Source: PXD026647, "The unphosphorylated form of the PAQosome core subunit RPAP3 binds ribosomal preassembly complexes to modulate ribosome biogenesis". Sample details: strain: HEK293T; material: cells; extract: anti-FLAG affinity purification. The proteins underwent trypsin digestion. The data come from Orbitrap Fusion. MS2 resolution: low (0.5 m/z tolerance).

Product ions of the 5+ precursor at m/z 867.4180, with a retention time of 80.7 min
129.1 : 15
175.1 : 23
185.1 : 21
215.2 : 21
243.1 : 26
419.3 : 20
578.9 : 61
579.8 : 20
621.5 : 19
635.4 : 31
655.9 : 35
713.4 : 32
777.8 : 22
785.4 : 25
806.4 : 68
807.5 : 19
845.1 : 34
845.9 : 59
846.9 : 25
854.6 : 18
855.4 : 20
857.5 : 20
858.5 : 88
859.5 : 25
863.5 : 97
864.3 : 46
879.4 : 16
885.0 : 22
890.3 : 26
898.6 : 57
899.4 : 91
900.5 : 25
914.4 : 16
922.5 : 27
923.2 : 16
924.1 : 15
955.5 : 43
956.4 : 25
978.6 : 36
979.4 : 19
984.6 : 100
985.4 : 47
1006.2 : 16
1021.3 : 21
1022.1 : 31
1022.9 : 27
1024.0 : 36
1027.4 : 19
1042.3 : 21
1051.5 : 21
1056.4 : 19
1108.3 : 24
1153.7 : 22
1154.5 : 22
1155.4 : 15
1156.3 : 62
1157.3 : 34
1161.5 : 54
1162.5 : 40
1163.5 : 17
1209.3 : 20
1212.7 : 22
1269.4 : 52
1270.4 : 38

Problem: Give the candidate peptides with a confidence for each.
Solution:
#1 LEELERQEELLGELDSKPDTVIANGEDTTSSEEEKEDR 90%

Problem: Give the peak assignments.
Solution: y1 (175.1) | b2 or b4++ (243.1) | y3 (419.3) | b9++ (578.9) | b10++ (635.4) | y11++ (655.9) | y12++ (713.4) | y13++ (777.8) | y14++ (806.4) | y25+++ (922.5) | y17++ (955.5) | y27+++ (984.6) | y8 (1021.3) | y28+++ (1022.1) | b8 (1027.4) | b28+++ (1042.3) | y9 (1108.3) | b9 (1156.3) | b9 isotope (1157.3) | y21++ (1161.5) | y10 (1209.3) | b21++ (1212.7)

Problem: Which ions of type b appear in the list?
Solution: b8, b9, b10, b21 and b28.

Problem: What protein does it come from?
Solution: Unconventional prefoldin RPB5 interactor 1 (URI1, O94763), residues 214 to 251.

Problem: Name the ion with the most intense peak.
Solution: m/z 984.6 is identified as y27+++, representing the last 27 residues (GELDSKPDTVIANGEDTTSSEEEKEDR), charge 3+.

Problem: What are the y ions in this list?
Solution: y1, y3, y8, y9, y10, y11, y12, y13, y14, y17, y21, y25, y27 and y28.